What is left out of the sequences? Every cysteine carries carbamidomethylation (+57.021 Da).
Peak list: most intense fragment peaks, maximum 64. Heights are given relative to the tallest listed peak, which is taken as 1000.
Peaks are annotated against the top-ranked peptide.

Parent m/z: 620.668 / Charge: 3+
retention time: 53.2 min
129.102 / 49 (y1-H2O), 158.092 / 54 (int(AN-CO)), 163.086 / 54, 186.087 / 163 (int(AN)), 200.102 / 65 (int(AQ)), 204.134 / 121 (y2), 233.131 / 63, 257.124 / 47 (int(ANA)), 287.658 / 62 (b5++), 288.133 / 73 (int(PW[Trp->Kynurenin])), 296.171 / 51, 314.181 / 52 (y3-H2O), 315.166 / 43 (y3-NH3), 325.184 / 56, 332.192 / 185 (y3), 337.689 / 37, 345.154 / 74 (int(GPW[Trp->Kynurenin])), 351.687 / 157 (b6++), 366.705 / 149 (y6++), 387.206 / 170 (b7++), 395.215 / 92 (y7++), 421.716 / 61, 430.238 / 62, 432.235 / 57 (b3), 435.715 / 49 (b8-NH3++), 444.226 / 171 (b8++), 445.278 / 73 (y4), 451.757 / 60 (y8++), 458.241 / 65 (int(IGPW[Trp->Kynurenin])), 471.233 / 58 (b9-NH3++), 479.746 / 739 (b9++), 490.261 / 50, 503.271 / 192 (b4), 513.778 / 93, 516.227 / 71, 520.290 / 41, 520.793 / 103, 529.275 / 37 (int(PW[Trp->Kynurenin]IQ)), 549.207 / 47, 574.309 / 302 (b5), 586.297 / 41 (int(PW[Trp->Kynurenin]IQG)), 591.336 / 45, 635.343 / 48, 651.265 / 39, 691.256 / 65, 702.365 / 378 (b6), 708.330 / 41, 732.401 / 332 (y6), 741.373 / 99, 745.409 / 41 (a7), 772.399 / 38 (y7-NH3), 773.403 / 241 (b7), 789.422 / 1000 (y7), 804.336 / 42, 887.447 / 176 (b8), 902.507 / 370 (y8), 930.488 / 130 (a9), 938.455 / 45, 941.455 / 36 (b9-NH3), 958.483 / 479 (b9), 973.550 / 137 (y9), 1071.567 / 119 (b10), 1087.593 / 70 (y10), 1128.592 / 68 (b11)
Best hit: RQFAAQANAIGPW[Trp->Kynurenin]IQGK (very likely, 90%)
Mods: oxidation to kynurenine on W13 | Chemical formula: C83H130N26O23 | Theoretical neutral mass: 1858.9802 Da | Bonds covered: 12 of 16 | Protein: Alpha-actinin-3 (Actn3, O88990) | Neutral mass: 1858.982 Da | Order not fixed by the main ion series: R1-F3, P12-W13, G16-K17

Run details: The material is from Mus musculus. The proteins had been digested by trypsin. The instrument was Q Exactive, and the fragmentation method was HCD.